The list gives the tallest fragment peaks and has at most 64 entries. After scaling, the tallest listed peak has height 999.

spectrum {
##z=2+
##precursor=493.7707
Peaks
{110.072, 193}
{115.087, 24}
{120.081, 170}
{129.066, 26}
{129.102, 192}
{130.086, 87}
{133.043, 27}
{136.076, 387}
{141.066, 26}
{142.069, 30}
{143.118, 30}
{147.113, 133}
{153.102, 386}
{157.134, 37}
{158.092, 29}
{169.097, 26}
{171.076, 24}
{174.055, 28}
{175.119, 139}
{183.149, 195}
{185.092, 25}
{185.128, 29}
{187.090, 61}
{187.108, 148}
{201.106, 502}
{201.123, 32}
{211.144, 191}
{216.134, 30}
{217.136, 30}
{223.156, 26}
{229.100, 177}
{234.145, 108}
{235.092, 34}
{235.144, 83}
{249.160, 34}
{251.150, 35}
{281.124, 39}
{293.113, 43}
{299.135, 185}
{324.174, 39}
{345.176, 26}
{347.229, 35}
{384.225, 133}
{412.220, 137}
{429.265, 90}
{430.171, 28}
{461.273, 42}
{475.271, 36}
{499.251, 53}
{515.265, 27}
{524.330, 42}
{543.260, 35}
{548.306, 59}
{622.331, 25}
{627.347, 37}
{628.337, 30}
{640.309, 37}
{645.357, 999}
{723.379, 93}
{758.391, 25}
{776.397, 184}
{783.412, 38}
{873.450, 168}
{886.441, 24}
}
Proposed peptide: LPMPSNISK
Chance of being right: 0.99
Backbone bonds with an ion: 8 of 8
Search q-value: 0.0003
Neutral mass: 985.527 Da
Fragment annotation: 147.113: y1+, 234.145: y2+, 347.229: y3+, 461.273: y4+, 548.306: y5+, 645.357: y6+, 776.397: y7+, 873.450: y8+, 211.144: b2+, 640.309: b6+, 129.102: y1-H2O+, 130.086: y1-NH3+, 216.134: y2-H2O+, 627.347: y6-H2O+, 758.391: y7-H2O+, 324.174: b3-H2O+, 183.149: a2+, 281.124: internal-PSN-H2O, 299.135: internal-PSN, 412.220: internal-PSNI, 499.251: internal-PSNIS

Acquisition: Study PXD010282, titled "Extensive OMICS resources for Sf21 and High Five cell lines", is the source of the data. The study's record names Spodoptera frugiperda and Trichoplusia ni. The sample: strain: Sf21; material: cells; extract: tryptic peptides, high pH reversed-phase prefractionated; method: MaxQuant Andromeda peak list, HCD FTMS. Digestion protease: trypsin. The peak lists were processed by MaxQuant, which moves fragments of known charge to their 1+ m/z.